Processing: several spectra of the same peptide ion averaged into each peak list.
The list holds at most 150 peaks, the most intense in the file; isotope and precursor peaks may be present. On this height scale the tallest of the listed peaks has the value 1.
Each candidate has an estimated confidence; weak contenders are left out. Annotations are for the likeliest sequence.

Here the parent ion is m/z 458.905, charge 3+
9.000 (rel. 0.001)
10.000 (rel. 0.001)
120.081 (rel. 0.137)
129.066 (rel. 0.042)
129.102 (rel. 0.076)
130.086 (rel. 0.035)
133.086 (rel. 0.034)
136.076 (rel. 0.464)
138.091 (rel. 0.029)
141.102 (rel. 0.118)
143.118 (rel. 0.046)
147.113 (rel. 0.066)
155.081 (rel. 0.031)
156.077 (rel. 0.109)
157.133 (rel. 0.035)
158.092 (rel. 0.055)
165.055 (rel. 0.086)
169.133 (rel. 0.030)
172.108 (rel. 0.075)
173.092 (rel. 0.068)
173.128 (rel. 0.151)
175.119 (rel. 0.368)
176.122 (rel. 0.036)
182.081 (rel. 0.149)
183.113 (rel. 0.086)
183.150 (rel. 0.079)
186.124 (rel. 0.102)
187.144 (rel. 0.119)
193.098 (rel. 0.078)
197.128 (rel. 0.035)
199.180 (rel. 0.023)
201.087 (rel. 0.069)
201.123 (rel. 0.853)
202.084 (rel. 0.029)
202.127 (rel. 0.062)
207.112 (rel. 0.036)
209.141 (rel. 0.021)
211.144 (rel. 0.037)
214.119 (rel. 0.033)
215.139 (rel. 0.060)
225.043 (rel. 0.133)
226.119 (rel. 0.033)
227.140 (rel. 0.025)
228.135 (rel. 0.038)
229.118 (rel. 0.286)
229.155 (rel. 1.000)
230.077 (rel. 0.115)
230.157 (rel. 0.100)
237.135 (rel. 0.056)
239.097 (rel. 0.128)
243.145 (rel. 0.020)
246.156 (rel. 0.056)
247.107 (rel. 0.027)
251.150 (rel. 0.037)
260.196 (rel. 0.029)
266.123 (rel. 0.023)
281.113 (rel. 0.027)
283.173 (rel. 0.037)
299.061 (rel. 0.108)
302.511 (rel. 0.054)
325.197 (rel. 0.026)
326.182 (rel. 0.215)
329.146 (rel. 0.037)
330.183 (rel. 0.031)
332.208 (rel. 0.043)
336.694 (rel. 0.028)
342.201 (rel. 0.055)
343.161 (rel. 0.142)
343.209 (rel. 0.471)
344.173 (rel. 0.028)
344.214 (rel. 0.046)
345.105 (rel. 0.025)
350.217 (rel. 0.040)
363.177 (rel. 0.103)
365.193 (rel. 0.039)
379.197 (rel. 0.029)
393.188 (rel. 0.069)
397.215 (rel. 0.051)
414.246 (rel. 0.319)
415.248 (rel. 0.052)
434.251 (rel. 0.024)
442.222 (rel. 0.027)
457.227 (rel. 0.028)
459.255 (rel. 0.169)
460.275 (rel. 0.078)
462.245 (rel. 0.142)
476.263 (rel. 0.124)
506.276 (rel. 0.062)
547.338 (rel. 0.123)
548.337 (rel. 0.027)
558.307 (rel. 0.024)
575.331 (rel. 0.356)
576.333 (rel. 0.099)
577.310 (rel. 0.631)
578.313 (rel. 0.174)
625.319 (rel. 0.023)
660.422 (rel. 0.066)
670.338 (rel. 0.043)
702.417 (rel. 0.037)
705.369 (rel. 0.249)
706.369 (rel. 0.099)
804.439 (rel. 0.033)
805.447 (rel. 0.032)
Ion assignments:
y1 +R	175.12
y2 +A	246.16
y3 +P	343.21
y3(2+)	172.11
y4 +A	414.25
y5 +Y	577.31
y6 +Q	705.37
y7 +V	804.44
b2 +DL	229.12
b3 +L	342.20
b4 +D	457.23
b6 +NV	670.34
y1-NH3	158.09
y3-H2O	325.20
y3-NH3	326.18
y4-NH3	397.22
a2	201.12
internal NV-CO	186.12
internal DN-CO	202.08
internal NV	214.12
internal VQ	228.14
internal DN	230.08
internal DNV	329.15
internal LDN	343.16
immonium Y	136.08
y1 iso1	176.12
a2 iso1	202.13
y3 iso1	344.21
y4 iso1	415.25
y5 iso1	578.31
y6 iso1	706.37
y7 iso1	805.45
Top candidate: DLLDNVQYAPAR
Reliability: firm, 99%
PTMs: none; Chemical formula: C60H95N17O20; Theoretical neutral mass: 1373.6939 Da; Cleavages seen: 10 of 11

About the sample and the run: Sample source (organism): Escherichia coli. The peptide ions were fragmented by HCD.